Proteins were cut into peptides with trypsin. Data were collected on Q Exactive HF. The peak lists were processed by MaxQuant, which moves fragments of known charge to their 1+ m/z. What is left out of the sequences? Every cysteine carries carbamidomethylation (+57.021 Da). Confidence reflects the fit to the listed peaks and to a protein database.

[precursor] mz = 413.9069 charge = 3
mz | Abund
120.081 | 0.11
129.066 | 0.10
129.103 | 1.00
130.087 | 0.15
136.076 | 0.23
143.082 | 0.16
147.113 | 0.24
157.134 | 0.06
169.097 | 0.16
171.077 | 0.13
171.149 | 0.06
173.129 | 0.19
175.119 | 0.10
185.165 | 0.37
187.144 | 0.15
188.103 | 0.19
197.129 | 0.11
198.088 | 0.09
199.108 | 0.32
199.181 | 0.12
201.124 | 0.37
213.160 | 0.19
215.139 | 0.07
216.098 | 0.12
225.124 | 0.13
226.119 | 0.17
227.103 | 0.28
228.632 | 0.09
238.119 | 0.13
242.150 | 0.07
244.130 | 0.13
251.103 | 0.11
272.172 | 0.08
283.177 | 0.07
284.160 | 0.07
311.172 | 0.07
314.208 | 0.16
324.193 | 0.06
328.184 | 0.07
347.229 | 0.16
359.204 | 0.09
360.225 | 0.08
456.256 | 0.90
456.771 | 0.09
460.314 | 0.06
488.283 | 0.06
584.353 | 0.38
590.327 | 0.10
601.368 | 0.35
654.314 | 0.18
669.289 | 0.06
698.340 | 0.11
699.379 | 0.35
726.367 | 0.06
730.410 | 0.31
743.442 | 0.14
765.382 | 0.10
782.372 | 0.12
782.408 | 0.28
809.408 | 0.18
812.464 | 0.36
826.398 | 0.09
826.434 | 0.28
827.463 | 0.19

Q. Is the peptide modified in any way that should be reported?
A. No, none to report.

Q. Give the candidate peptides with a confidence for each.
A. NTIVLDKPSPR
Probability correct: 0.99
Lower-ranked matches: nothing close

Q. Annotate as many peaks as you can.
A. 175.119 y1 | 188.103 a2 | 198.088 b2-H2O | 216.098 b2 | 228.632 y4²⁺ | 272.172 y2 | 311.172 b3-H2O | 314.208 int. TIV | 359.204 y3 | 456.256 y4 | 584.353 y5 | 699.379 y6 | 812.464 y7